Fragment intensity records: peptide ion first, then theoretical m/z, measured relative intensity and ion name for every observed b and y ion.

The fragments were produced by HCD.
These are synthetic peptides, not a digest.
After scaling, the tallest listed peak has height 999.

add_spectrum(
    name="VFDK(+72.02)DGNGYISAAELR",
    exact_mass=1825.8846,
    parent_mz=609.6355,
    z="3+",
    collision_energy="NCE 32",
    data=[(646.352, 999, "y6"), (591.277, 637, "b10^2+"), (759.436, 341, "y7"), (175.119, 323, "y1"), (488.283, 308, "y4"), (905.400, 189, "b8"), (559.320, 180, "y5"), (288.203, 167, "y2"), (417.246, 133, "y3"), (247.144, 75, "b2"), (677.314, 63, "b5"), (1068.463, 56, "b9"), (280.164, 39, "y5^2+"), (633.310, 34, "y12^2+"), (979.521, 33, "y9"), (733.368, 28, "y13^2+"), (453.204, 19, "b8^2+"), (922.499, 17, "y8"), (734.336, 16, "b6"), (1150.585, 16, "y11"), (670.312, 13, "b12^2+"), (323.680, 12, "y6^2+"), (424.693, 8, "b7^2+"), (380.222, 5, "y7^2+"), (362.171, 5, "b3")]
)

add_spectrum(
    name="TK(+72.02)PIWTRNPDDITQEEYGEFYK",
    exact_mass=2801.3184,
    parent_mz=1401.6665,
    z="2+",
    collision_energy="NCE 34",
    data=[(302.171, 999, "b2"), (1396.686, 863, "b11"), (310.176, 795, "y2"), (457.245, 697, "y3"), (147.113, 545, "y1"), (643.309, 386, "y5"), (806.372, 381, "y6"), (1281.659, 342, "b10"), (935.415, 247, "y7"), (1069.579, 210, "b8"), (586.287, 185, "y4"), (512.308, 159, "b4"), (955.536, 122, "b7"), (1509.770, 119, "b12"), (399.224, 114, "b3"), (1251.085, 93, "y20^2+"), (1293.563, 84, "y10"), (1192.516, 79, "y9"), (1064.457, 70, "y8")]
)

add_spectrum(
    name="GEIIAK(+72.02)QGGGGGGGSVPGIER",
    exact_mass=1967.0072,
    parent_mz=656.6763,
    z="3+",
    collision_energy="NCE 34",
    data=[(571.320, 999, "y5"), (175.119, 414, "y1"), (300.155, 204, "b3"), (286.164, 143, "y5^2+"), (304.162, 115, "y2"), (1156.571, 113, "y14"), (474.267, 92, "y4"), (814.442, 80, "y8"), (187.071, 75, "b2"), (670.388, 70, "y6"), (757.420, 66, "y7"), (891.479, 61, "y19^2+"), (871.463, 58, "y9"), (413.239, 57, "b4"), (928.485, 50, "y10"), (985.506, 42, "y11"), (1284.629, 40, "y15"), (1099.549, 34, "y13"), (684.393, 31, "b6"), (1042.528, 30, "y12"), (484.277, 30, "b5")]
)

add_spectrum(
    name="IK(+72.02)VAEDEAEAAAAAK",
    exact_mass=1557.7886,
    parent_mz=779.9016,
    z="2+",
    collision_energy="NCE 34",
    data=[(314.207, 999, "b2"), (1245.596, 813, "y13"), (1146.527, 671, "y12"), (147.113, 258, "y1"), (1075.490, 256, "y11"), (413.276, 256, "b3"), (946.448, 188, "y10"), (360.224, 151, "y4"), (431.261, 132, "y5"), (502.298, 129, "y6"), (702.378, 121, "y8"), (831.421, 116, "y9"), (631.341, 89, "y7"), (289.187, 87, "y3"), (218.150, 70, "y2"), (1057.505, 49, "b9"), (484.313, 44, "b4"), (529.256, 42, "b9^2+"), (1128.542, 40, "b10"), (564.775, 25, "b10^2+")]
)